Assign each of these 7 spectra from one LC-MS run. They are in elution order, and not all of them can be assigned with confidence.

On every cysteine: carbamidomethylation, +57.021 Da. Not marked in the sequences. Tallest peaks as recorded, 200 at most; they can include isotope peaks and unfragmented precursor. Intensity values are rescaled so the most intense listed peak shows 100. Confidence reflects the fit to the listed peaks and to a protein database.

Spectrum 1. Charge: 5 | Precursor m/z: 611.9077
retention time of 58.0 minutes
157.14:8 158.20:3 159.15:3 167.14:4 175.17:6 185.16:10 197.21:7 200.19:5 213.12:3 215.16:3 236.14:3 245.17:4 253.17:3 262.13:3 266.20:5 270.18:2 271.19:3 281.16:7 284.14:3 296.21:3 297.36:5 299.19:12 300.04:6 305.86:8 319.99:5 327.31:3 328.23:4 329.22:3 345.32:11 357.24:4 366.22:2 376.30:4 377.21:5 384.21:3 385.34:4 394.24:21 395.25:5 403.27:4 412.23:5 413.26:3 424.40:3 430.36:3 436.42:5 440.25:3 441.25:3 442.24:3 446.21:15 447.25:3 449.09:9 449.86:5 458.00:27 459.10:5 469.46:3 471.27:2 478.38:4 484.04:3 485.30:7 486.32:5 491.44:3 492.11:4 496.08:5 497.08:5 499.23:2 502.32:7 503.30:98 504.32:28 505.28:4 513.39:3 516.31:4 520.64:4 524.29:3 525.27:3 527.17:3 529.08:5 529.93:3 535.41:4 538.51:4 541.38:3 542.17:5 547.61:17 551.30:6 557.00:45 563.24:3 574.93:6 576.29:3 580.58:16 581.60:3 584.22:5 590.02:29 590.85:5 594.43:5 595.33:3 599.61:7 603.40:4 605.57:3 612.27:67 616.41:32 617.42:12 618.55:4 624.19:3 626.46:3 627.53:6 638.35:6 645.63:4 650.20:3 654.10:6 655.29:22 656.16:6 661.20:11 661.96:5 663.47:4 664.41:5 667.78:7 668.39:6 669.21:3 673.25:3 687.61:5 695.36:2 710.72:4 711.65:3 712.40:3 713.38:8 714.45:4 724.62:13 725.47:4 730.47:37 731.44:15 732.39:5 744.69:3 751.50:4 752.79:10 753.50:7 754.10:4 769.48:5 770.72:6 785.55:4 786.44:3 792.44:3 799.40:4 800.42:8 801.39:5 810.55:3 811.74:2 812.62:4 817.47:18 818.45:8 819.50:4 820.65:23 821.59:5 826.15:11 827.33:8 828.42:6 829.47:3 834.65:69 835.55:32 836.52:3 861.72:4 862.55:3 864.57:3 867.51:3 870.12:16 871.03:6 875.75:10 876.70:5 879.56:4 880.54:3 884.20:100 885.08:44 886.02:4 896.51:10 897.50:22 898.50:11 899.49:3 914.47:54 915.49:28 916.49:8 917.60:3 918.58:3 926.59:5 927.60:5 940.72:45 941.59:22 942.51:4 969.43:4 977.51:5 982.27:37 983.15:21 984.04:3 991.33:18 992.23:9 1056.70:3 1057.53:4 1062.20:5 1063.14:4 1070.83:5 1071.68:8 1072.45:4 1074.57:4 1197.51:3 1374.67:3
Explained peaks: b15++ 884.20, y5+ 503.30, b14++ 834.65, y9+ 914.47, b14+++ 557.00, b16++ 940.72, y7+ 730.47, y6+ 616.41, b15+++ 590.02, y9+ M+1 915.49, y5+ M+1 504.32, y9++ 458.00, y9-NH3+ 897.50, b4+ 394.24, b17++ 991.33, y8+ 817.47, y7+ M+1 731.44, y4+ 446.21, y6+ M+1 617.42, y3+ 345.32, b14-H2O++ 826.15, y9-NH3+ M+1 898.50, y9-H2O+ 896.51, y8-NH3+ 800.42, b18++ 1071.68, y1-H2O+ 157.14, y8+ M+1 818.45, y1+ 175.17, b6+ 638.35, b4+ M+1 395.25, b7+ 769.48, b2+ 200.19, y8-NH3+ M+1 801.39, y10+ 1074.57, immonium W 159.15, y4+ M+1 447.25
Top hit: KAGHPFMWN[Deamidated]QHLGYVLTCPSNLGTGLR
Reliability: low
Other candidates: KAGHPFMWNQ[Deamidated]HLGYVLTCPSNLGTGLR (very low)
Same sequence; the site is what is uncertain.

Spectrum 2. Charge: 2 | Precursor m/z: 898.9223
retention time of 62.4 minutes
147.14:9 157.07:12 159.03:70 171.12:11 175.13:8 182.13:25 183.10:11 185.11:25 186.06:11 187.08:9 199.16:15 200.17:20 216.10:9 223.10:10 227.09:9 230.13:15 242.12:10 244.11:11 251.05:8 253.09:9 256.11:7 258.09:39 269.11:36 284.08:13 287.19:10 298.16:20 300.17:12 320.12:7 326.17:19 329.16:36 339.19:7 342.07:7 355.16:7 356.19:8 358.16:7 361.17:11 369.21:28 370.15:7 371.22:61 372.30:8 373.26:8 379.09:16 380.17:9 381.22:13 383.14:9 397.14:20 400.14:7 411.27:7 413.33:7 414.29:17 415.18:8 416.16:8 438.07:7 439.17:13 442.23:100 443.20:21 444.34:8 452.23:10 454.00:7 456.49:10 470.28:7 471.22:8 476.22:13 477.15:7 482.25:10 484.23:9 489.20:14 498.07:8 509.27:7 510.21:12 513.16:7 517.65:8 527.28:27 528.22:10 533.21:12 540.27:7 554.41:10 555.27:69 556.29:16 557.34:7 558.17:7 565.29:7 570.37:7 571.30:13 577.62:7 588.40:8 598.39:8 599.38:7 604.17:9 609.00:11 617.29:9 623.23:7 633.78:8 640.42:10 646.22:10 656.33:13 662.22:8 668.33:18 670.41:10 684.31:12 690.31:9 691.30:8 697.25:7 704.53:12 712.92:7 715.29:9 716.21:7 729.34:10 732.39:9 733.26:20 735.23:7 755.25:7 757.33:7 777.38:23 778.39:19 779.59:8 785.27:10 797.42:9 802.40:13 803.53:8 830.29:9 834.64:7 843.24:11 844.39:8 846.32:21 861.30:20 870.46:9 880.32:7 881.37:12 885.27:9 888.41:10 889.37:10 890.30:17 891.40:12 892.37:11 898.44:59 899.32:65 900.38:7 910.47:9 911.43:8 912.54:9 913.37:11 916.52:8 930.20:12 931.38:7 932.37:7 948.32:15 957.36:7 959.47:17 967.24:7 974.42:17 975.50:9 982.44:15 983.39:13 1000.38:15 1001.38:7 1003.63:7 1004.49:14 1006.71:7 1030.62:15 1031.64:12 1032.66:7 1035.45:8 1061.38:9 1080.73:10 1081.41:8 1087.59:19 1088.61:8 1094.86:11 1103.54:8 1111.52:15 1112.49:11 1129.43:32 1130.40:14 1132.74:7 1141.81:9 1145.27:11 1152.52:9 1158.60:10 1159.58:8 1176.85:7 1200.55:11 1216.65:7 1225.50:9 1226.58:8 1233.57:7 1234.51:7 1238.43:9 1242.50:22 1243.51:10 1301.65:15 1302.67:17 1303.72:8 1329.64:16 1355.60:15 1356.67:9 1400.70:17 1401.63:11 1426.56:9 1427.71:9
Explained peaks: b4+ 442.23, immonium W 159.03, b5+ 555.27, b3+ 371.22, y2+ 269.11, y9+ 1129.43, a5+ 527.28, y1+ 182.13, b2+ 185.11, y10+ 1242.50, b4+ M+1 443.20, y3+ 397.14, b6+ 668.33, b12+ 1400.70, b5+ M+1 556.29, b11+ 1329.64, y8+ 1000.38, y11+ 1355.60, y9+ M+1 1130.40, a2+ 157.07, b12+ M+1 1401.63, b10+ 1200.55, y10+ M+1 1243.51, a6+ 640.42, b7+ 797.42, y10-NH3+ 1225.50, y7+ 885.27, y11+ M+1 1356.67, b8+ 912.54, y12+ M+1 1427.71, y12+ 1426.56, y2-H2O+ 251.05, y10-NH3+ M+1 1226.58, b3+ M+1 372.30, y8+ M+1 1001.38, y6+ 757.33, y9++ 565.29
Top hit: LAWALIEDKCEAQSY
Reliability: high

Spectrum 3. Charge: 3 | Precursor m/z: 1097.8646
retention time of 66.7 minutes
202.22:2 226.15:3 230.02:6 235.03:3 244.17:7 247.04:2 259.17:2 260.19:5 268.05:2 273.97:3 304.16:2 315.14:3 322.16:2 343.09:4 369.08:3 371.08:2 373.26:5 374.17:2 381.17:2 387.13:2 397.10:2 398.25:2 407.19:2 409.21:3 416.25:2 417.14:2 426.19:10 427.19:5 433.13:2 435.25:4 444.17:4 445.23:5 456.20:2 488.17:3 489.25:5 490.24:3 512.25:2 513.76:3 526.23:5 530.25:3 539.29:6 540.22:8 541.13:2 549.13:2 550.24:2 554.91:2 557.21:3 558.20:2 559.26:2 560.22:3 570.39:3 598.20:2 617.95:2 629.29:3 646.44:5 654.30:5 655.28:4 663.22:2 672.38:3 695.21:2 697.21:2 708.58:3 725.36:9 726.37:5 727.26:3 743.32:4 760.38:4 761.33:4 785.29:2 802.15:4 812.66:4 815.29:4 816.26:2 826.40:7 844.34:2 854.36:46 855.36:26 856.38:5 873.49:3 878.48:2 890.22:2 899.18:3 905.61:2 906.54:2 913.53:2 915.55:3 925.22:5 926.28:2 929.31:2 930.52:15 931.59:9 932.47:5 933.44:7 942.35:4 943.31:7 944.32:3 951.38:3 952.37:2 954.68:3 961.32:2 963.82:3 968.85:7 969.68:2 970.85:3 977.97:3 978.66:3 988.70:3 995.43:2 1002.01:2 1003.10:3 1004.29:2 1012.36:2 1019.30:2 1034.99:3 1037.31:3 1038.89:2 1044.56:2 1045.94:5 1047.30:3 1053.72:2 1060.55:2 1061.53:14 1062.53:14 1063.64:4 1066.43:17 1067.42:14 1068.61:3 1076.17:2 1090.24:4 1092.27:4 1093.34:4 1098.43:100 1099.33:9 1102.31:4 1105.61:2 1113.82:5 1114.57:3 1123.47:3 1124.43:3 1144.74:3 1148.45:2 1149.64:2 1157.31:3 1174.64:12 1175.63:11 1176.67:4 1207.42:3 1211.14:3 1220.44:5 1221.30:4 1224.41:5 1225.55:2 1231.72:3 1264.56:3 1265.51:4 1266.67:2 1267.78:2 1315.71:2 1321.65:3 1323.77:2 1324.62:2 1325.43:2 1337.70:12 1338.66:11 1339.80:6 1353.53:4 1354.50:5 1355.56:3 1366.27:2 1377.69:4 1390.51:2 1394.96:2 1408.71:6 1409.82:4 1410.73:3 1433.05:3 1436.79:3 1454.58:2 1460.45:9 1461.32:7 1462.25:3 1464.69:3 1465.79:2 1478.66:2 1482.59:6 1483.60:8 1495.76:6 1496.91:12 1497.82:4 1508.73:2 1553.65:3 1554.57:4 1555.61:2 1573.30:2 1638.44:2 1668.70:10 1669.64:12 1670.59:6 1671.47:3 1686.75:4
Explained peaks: b7+ 854.36, b7+ M+1 855.36, b9+ 1066.43, b9+ M+1 1067.42, b27++ 1460.45, b6+ 725.36, b8-H2O+ 933.44, a7+ 826.40, y10++ 539.29, y8++ 445.23, y3+ 373.26, b11+ 1224.41, b6+ M+1 726.37, y2+ 260.19, b4+ 526.23, b5+ 654.30, y21++ 1113.82, b10+ 1123.47, b8+ 951.38, b11+ M+1 1225.55, b2+ 268.05, b3+ 397.10
Top hit: Q[Ammonia-loss]REEQAEPDGTEVADKTAYLMGLNSSDLLK
Reliability: very low
Other candidates: QREEQ[Ammonia-loss]AEPDGTEVADKTAYLMGLNSSDLLK (very low)
Same sequence; the site is what is uncertain.

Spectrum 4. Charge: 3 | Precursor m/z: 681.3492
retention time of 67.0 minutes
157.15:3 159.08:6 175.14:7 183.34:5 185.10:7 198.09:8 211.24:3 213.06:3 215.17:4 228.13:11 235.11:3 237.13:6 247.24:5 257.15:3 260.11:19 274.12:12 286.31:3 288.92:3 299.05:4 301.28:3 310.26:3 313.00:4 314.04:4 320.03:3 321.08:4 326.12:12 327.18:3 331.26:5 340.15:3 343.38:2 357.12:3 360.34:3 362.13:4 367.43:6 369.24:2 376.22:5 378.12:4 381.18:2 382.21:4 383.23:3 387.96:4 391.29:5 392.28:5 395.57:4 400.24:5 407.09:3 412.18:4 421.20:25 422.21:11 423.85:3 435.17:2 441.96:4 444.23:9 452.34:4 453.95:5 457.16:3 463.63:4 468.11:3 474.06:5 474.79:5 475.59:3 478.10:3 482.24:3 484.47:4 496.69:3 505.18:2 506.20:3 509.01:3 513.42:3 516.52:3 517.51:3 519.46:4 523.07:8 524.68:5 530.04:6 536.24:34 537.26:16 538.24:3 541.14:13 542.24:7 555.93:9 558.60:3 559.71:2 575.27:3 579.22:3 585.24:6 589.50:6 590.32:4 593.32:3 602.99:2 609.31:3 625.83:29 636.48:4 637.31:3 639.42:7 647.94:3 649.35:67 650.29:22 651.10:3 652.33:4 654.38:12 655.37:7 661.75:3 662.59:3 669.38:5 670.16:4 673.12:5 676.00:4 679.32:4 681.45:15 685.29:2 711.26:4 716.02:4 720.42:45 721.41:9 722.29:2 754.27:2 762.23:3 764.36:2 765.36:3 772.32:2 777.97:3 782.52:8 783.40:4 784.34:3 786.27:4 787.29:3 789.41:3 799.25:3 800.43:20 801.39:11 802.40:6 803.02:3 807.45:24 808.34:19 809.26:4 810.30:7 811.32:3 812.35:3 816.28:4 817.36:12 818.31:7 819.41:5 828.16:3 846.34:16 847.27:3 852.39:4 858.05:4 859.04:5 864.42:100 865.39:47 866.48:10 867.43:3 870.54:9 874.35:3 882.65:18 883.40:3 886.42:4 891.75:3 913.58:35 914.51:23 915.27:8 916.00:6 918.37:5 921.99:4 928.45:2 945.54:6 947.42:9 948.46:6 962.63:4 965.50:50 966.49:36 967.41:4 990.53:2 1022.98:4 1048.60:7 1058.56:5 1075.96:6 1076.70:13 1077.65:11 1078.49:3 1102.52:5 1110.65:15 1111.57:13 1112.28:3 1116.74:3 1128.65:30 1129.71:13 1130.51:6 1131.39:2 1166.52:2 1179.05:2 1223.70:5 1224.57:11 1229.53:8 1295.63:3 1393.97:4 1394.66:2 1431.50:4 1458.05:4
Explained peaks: y8+ 864.42, y5+ 649.35, y9+ 965.50, y8+ M+1 865.39, y6+ 720.42, y9+ M+1 966.49, b9+ 913.58, y4+ 536.24, y10+ 1128.65, y3+ 421.20, y7+ 807.45, b9+ M+1 914.51, y5+ M+1 650.29, b8+ 800.43, b2+ 260.11, y17-H2O++ 882.65, y4+ M+1 537.26, b10+ 1076.70, y10+ M+1 1129.71, y2+ 274.12, b8+ M+1 801.39, b10+ M+1 1077.65, y10-H2O++ 555.93, y6+ M+1 721.41, y1+ 175.14, b5+ 585.24, b3+ 357.12
Top hit: MKPLDGSALYTGSALDFVR via the M+1 peak
Reliability: high

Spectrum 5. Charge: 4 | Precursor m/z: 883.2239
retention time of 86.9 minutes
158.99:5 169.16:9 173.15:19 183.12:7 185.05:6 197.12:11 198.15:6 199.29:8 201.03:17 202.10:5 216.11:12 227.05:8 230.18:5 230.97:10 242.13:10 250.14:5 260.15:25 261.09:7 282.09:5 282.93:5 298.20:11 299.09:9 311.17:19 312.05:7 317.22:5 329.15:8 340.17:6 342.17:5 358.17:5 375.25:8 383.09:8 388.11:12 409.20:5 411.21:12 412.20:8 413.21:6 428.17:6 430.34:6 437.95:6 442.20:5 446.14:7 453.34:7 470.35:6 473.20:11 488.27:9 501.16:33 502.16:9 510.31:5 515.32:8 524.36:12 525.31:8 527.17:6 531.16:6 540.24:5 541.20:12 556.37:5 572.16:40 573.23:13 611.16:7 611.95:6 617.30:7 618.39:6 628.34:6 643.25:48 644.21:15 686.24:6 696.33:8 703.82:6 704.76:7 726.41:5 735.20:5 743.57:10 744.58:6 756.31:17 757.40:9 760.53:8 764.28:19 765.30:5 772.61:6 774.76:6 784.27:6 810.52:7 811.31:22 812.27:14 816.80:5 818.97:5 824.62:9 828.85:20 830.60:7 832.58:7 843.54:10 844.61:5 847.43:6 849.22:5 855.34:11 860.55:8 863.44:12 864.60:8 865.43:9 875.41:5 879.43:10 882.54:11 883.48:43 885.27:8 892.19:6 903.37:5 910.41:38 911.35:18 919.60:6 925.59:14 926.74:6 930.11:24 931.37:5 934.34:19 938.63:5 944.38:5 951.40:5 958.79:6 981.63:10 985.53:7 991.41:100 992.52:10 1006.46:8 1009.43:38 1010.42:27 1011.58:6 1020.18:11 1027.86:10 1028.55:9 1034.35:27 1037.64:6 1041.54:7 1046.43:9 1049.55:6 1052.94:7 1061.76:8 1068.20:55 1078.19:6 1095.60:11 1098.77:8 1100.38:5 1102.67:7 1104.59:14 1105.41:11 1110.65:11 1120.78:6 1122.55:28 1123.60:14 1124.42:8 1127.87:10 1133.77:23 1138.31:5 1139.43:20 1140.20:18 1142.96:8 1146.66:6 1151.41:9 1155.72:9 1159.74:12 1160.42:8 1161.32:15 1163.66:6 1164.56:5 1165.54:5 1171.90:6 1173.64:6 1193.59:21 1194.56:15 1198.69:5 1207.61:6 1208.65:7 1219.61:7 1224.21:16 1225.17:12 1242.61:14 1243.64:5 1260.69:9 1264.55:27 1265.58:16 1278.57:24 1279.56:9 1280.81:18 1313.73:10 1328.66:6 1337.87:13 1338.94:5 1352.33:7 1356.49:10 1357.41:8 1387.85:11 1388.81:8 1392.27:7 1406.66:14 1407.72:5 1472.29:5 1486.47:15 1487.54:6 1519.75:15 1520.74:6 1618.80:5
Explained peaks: y2+ 260.15, y11+ 1278.57, b11-NH3+ 1193.59, y30+++ 1139.43, y8+ 934.34, b3-H2O+ 311.17, y6+ 764.28, y22++ 1280.81, b2+ 201.03, y21++ 1224.21, y13+ 1519.75, b11-NH3+ M+1 1194.56, y12+ 1406.66, b5-H2O+ 541.20, y7+ 863.44, y24++ 1387.85, y2-H2O+ 242.13, y17++ 981.63, y11+ M+1 1279.56, y4+ 488.27, y15++ 860.55, y13++ 760.53, y7+ M+1 864.60, y3+ 375.25, b3+ 329.15, y19++ 1102.67, y5+ 617.30, y9+ 1049.55, y13+ M+1 1520.74, y10+ 1163.66, y12+ M+1 1407.72, y14+ 1618.80, y6+ M+1 765.30, y10+ M+1 1164.56
Top hit: LSQTEPVTLIKDIENQTVLKDNDAVFEIDIK via the M+1 peak
Reliability: high

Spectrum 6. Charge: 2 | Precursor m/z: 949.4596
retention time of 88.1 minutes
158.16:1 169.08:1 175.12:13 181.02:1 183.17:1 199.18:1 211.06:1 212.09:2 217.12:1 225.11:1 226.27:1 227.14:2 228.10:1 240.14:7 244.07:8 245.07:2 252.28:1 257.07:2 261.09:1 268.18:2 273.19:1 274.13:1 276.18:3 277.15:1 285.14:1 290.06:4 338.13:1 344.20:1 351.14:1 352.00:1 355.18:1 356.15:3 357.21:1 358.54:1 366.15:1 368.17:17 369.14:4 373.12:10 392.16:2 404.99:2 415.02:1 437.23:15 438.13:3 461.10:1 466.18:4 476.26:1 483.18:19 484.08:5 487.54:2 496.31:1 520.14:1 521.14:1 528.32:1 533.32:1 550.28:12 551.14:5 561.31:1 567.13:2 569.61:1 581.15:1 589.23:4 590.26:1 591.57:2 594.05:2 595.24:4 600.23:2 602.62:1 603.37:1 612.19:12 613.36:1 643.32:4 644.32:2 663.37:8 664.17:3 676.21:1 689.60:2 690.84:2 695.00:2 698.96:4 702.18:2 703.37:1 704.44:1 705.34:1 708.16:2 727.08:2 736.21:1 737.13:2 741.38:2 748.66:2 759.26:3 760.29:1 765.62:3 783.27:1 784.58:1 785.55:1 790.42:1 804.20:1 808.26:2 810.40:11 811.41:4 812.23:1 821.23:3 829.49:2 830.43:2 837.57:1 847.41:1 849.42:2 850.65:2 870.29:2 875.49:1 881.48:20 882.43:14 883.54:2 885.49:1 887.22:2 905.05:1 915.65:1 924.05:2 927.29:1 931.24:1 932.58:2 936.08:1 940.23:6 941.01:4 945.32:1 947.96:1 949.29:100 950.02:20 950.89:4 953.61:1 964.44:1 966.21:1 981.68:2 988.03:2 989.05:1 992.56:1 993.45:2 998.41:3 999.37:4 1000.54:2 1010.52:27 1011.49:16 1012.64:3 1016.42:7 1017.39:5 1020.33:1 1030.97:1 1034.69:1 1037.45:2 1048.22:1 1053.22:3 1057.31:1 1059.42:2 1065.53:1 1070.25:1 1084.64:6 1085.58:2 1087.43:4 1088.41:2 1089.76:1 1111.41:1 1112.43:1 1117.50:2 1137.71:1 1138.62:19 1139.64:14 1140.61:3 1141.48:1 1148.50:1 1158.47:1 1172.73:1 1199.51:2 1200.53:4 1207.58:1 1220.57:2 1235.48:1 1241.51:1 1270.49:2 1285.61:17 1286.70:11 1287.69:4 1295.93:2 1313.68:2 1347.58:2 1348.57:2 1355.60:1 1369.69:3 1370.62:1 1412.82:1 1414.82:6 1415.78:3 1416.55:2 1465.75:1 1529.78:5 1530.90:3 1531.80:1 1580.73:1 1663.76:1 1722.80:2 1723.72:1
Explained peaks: y8+ 1010.52, y7+ 881.48, y9+ 1138.62, y10+ 1285.61, y8+ M+1 1011.49, y3+ 437.23, y7+ M+1 882.43, y9+ M+1 1139.64, y1+ 175.12, y4+ 550.28, y10+ M+1 1286.70, y6+ 810.40, y5+ 663.37, b2-H2O+ 240.14, y11+ 1414.82, y4+ M+1 551.14, y12+ 1529.78, b4-H2O+ 466.18, b8-H2O+ 999.37, y6+ M+1 811.41, y11-H2O++ 698.96, b5-H2O+ 595.24, y10++ 643.32, y2+ 290.06, b3+ 369.14, y13++ 821.23, y12+ M+1 1530.90, y5+ M+1 664.17, y3+ M+1 438.13, y11+ M+1 1415.78, y12++ 765.62, y11++ 708.16, y8-NH3+ 993.45, b8-H2O+ M+1 1000.54, b3-H2O+ 351.14, y8-H2O+ 992.56, b10+ 1235.48
Top hit: EQQ[Ammonia-loss]DEFKEAFLLFDR
Reliability: very low

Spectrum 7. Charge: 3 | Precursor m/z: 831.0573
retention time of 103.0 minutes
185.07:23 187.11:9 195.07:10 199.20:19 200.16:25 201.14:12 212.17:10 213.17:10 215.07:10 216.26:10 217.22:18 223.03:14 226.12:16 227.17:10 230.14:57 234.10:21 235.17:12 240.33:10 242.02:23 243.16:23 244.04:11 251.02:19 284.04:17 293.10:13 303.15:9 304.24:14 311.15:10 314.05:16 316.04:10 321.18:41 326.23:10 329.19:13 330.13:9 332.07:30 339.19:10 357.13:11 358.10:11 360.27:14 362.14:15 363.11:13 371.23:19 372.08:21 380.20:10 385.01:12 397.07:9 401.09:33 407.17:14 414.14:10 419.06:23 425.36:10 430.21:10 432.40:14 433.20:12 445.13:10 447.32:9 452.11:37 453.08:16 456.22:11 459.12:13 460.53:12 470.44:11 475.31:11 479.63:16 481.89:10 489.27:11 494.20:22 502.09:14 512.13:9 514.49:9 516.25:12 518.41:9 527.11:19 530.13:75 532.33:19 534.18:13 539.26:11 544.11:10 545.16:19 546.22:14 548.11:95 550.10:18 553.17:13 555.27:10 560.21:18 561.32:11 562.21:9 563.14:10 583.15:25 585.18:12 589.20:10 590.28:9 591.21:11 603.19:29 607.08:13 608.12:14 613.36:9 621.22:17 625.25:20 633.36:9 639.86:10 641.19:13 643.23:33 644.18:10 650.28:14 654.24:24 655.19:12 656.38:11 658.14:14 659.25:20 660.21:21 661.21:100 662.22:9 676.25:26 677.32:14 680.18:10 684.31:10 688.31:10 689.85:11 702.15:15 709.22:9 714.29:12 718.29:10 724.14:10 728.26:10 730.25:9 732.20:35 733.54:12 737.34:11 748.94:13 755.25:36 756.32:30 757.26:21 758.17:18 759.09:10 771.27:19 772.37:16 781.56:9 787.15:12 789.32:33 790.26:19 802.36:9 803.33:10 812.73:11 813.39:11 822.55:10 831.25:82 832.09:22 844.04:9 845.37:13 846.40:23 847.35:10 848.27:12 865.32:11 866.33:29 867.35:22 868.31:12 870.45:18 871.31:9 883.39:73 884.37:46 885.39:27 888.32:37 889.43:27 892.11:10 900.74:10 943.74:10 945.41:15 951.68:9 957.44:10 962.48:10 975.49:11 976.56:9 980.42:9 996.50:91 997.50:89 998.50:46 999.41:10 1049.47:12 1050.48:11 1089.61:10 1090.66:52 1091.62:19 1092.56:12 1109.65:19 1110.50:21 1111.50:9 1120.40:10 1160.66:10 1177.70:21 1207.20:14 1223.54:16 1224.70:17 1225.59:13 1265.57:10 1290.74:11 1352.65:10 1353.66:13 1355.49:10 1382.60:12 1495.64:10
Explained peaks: y9+ 996.50, y8+ 883.39, b2+ 230.14, y8+ M+1 884.37, y3+ 321.18, b8+ 888.32, y4+ 452.11, y7+ 755.25, b7+ 789.32, b8+ M+1 889.43, b6+ 676.25, y5+ 583.15, y6+ 654.24, y2+ 234.10, b6-NH3+ 659.25, b7+ M+1 790.26, b5+ 545.16, b7-H2O+ 771.27, y10+ 1109.65, y11+ 1223.54, b6+ M+1 677.32, y6+ M+1 655.19, y7-H2O+ 737.34, b9+ 975.49, b9-H2O+ 957.44, b4+ 430.21, y12+ 1352.65
Top hit: TQAEDMLVSYENIIQTAMMSSK via the M+1 peak
Reliability: high
Other candidates: TQAEDMLVSYEN[Deamidated]IIQTAMMSSK (very low)
A deamidated peptide is hard to tell from a heavier isotope of the unmodified one.

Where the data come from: The sample was taken from Homo sapiens. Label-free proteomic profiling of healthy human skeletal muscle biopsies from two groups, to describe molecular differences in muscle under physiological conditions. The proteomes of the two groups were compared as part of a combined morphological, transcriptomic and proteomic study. The sample: material: skeletal muscle biopsy; clinical group: healthy (no neuromuscular disorder); extract: whole tissue protein lysate, tryptic digest. Digestion protease: trypsin. Acquired on Orbitrap Fusion Lumos with HCD. Low-resolution MS/MS; allow 0.5 m/z on fragment masses.